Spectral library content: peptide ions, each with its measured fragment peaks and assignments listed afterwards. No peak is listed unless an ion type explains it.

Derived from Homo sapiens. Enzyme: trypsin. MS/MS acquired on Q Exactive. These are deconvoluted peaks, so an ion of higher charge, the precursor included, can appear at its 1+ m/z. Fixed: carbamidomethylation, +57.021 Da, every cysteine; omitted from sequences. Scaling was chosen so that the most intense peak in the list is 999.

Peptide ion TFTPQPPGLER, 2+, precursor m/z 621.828
86.097 (196) immonium L/I
101.071 (110) immonium Q
102.055 (84) immonium E
120.081 (78) immonium F
127.086 (24) internal PG-CO
155.081 (22) internal PG
171.111 (18) internal GL
175.119 (87) y1
181.096 (23) internal TP-H2O
198.123 (82) internal PQ-CO
199.108 (23) internal TP
221.128 (319) a2
226.118 (328) internal PQ
249.123 (307) b2
304.162 (16) y2
350.170 (54) b3
389.713 (23) y7-H2O 2+
474.262 (19) y4
488.766 (20) y9-H2O 2+
497.768 (57) y9 2+
571.317 (72) y5
651.349 (30) y6-NH3
668.371 (999) y6
779.402 (61) y7-NH3
796.430 (19) y7
893.481 (549) y8
994.529 (47) y9
Estimated confidence: secure

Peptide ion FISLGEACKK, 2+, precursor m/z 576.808
84.045 (46) immonium E-H2O
84.081 (68) immonium K-NH3
86.097 (999) immonium L/I
102.055 (61) immonium E
120.081 (773) immonium F
129.102 (166) y1-H2O
130.086 (28) y1-NH3
133.043 (29) immonium C(cam)
147.113 (37) y1
173.129 (140) internal IS-CO
183.113 (11) internal IS-H2O
187.071 (29) internal GE
201.123 (77) internal IS
232.074 (27) internal AC
233.165 (924) a2
258.107 (38) internal GEA
258.144 (13) internal SLG
261.159 (216) b2
275.207 (58) y2
289.133 (89) internal CK
330.181 (87) b3-H2O
348.191 (84) b3
403.218 (15) y7 2+
418.142 (23) internal GEAC
435.238 (66) y3
506.275 (82) y4
635.311 (24) y5
692.339 (307) y6
805.422 (102) y7
892.456 (672) y8
1005.541 (60) y9
Estimated confidence: secure

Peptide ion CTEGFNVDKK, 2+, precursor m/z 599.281
84.045 (130) immonium E-H2O
84.081 (535) immonium K-NH3
101.108 (49) immonium K
102.055 (255) immonium E
120.081 (207) immonium F
129.102 (989) y1-H2O
130.086 (272) y1-NH3
133.043 (999) a1
147.113 (502) y1
186.123 (50) internal NV-CO
187.071 (52) internal EG
214.118 (48) internal NV
231.097 (48) internal TE
234.091 (960) a2
244.075 (411) b2-H2O
244.129 (225) internal DK
257.196 (138) y2-H2O
262.085 (579) b2
275.208 (761) y2
319.141 (111) internal GFN
329.146 (45) internal NVD
373.119 (230) b3-H2O
390.235 (320) y3
391.127 (119) b3
418.206 (35) internal GFNV
448.146 (38) b4
459.731 (52) y8-H2O 2+
468.746 (43) y8 2+
476.213 (35) internal FNVD
489.302 (102) y4
586.322 (48) y5-NH3
603.348 (247) y5
750.411 (120) y6
807.436 (702) y7
918.459 (318) y8-H2O
936.478 (633) y8
1037.520 (340) y9
Estimated confidence: secure